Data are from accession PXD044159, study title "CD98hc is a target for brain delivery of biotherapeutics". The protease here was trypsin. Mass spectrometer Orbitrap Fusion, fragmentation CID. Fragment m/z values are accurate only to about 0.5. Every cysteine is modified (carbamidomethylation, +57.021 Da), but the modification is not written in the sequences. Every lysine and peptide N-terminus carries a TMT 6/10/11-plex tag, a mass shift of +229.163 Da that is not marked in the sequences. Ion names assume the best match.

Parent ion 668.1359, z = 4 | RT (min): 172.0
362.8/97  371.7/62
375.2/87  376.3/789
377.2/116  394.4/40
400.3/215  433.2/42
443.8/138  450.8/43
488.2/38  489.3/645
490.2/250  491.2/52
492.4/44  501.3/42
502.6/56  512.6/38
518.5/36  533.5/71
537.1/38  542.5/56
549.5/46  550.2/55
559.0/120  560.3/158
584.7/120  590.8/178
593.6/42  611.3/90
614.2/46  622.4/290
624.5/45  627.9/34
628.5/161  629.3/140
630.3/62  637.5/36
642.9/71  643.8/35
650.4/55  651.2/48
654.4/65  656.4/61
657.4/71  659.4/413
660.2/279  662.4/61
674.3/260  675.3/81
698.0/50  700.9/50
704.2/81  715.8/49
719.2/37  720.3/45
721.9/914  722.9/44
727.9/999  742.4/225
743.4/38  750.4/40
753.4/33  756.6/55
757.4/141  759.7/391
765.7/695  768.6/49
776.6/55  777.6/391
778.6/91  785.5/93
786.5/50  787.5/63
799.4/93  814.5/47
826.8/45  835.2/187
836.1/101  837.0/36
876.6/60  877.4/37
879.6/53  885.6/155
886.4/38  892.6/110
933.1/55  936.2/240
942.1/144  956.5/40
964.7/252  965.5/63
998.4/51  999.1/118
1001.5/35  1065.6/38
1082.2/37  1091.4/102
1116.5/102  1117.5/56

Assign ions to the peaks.
376.3	y1+
489.3	y2+
560.3	y3+
674.3	y4+
787.5	y5+
777.6	y12++
835.2	y13++
892.6	y14++
936.2	y15++
964.7	y16++
400.3	b2+
629.3	b5+
742.4	b6+
799.4	b7+
1001.5	b9+
1116.5	b10+
885.6	b16++
942.1	b17++
657.4	y4-NH3+
611.3	b5-H2O+
377.2	y1+ iso1
490.2	y2+ iso1
630.3	b5+ iso1
675.3	y4+ iso1
743.4	b6+ iso1
1117.5	b10+ iso1

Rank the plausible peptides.
LGAASLGSDDPETQVVLINAIK [secure, 99%]

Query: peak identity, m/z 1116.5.
The ion at m/z 1116.5 is b10+, corresponding to the first 10 residues (LGAASLGSDD), charge 1+.

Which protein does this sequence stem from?
Talin-2 (TLN2, Q9Y4G6), residues 2065 to 2086.

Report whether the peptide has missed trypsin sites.
It has none.